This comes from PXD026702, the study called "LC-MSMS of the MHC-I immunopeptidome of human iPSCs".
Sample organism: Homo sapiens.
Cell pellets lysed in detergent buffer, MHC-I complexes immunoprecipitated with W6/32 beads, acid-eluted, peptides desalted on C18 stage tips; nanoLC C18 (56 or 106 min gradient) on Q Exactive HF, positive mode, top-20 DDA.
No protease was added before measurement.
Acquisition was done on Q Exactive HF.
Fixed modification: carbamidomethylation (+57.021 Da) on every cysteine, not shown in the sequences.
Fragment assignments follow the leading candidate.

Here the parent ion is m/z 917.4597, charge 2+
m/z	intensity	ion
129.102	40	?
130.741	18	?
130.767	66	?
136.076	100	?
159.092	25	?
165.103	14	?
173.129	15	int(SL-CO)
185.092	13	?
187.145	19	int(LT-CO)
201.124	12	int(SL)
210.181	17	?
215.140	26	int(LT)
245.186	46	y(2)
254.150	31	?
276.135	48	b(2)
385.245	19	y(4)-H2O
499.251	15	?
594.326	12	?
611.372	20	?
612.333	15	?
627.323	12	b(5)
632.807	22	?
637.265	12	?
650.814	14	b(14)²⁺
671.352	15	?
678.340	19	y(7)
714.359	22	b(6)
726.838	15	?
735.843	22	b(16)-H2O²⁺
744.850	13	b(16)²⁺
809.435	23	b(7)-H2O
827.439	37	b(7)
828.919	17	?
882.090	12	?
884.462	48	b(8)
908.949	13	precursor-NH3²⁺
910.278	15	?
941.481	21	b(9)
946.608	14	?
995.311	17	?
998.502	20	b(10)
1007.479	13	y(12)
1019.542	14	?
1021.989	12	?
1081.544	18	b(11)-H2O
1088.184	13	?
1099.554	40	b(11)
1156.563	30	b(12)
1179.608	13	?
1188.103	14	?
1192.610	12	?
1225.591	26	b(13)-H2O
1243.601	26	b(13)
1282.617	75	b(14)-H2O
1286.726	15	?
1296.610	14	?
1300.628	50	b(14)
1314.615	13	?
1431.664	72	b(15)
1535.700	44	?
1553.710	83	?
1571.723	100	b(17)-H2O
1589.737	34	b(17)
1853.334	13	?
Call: FQLTHSLGGGTGSGMGTLL
Match confidence: firm, 99%
PTMs: none; Chemical formula: C79H128N22O26S; Monoisotopic mass: 1832.9091 Da; Precursor mass error: -2.3 ppm; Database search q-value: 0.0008; Precursor neutral mass: 1832.905 Da; Residues whose order the peaks leave open: F1-Q2, L3-H5